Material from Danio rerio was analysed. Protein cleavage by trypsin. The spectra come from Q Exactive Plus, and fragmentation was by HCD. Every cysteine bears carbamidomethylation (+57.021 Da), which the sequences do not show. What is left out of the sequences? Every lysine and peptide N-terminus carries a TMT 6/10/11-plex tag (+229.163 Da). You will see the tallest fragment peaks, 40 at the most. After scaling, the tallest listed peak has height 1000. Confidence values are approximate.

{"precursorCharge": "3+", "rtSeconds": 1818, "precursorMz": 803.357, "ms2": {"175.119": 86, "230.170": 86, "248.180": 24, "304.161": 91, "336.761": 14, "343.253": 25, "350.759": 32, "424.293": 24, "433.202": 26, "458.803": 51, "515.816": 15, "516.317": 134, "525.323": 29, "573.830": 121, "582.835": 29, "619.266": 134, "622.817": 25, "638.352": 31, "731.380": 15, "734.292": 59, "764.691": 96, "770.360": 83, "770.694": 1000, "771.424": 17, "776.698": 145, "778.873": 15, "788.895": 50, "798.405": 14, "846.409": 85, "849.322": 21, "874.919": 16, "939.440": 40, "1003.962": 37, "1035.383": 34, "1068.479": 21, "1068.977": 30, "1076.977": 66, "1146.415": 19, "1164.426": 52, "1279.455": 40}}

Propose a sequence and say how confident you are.
LKFS(ph)DDEGEDDGEEER (very strong)

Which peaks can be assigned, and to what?
y1	175.119
tag ion	230.170
y2	304.161
b1	343.253
b2^2+	350.759
b3^2+	424.293
y3	433.202
b4-98^2+	458.803
b5-98^2+	516.317
b6-98^2+	573.830
y5	619.266
b6^2+	622.817
b7-98^2+	638.352
b9-98^2+	731.380
y6	734.292
precursor-98^3+	770.694
b10-98^2+	788.895
b11-98^2+	846.409
y7	849.322
b12-98^2+	874.919
b13-98^2+	939.440
b14-98^2+	1003.962
y9	1035.383
b15-98^2+	1068.479
b15-98^2+ M+1	1068.977
y10-18	1146.415
y10	1164.426
y11	1279.455

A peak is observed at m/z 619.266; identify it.
m/z 619.266: y5, the last 5 residues (GEEER), charge 1+.

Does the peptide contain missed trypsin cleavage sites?
Yes: after K2 (1 in all).

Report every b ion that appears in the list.
b1, b2, b3 and b6.